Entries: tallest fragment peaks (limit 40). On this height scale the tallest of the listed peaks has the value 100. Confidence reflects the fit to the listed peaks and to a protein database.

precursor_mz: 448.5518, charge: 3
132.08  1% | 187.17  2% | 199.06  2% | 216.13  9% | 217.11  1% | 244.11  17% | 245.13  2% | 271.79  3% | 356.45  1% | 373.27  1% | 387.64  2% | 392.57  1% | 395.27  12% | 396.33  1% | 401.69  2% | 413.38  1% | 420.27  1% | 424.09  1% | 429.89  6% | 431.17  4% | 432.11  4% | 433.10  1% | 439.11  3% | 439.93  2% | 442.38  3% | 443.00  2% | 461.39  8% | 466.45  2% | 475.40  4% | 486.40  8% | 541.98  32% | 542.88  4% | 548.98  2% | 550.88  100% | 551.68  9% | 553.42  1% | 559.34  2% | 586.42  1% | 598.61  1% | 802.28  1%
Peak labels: 550.88 = y(8)^2, 541.98 = y(8)-H2O^2 or y(4), 244.11 = b(2), 395.27 = y(3), 216.13 = a(2), 486.40 = y(7)^2, 429.89 = y(9)^3, 475.40 = b(7)^2, 271.79 = y(4)^2, 401.69 = b(6)^2, 396.33 = y(3) M+1
Assignment: GWEKDWFFTK 99%
Chemical formula: C67H86N14O16 | Precursor mass error: -0.8 ppm | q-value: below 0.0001 | Precursor neutral mass: 1342.634 Da

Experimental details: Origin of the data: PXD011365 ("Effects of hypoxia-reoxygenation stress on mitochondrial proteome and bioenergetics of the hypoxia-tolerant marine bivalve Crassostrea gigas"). The origin of the sample is Magallana gigas. Conditions of this sample: material: gill mitochondria; extract: phosphoprotein-enriched mitochondrial proteins. The enzyme used for digestion was trypsin. MS2 resolution: low (0.5 m/z tolerance).